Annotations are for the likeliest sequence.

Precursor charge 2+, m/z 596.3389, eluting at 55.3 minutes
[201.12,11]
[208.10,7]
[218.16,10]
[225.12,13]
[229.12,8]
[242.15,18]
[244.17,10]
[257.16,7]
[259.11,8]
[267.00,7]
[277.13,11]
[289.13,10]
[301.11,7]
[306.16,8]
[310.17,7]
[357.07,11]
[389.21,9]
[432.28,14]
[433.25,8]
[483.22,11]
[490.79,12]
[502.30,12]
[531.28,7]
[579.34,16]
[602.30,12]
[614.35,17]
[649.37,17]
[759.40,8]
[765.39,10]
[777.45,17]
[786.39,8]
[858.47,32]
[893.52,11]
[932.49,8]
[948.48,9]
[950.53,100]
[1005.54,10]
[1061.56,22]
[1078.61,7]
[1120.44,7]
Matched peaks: y4+ = 432.28 | y5+ +F = 579.34 | y8+ +SNI = 893.52 | y9+ +G = 950.53 | y10+ +Q = 1078.61 | b2+ +LQ = 242.15 | y2-NH3+ = 201.12 | y10-NH3+ = 1061.56 | y10-NH3++ = 531.28 | b2-NH3+ = 225.12 | b5-NH3+ = 483.22
Likeliest peptide: LQGSNIFTIAK, very strong
Molecular formula: C54H90N14O16
Cleavages seen: 5 of 10
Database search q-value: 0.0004
Order not shown by the fragments: S4-I6, T8-K11

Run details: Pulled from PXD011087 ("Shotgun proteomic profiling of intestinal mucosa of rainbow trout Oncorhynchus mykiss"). This sample is of Oncorhynchus mykiss origin. Experimental condition: material: posterior intestinal mucosa; treatment: Yersinia ruckeri biotype 1 (CSF007-82) bath exposure; time: 3 days post exposure; extract: FASP tryptic digest. Proteolysis was carried out with trypsin. Tandem mass spectra were obtained on TripleTOF 5600.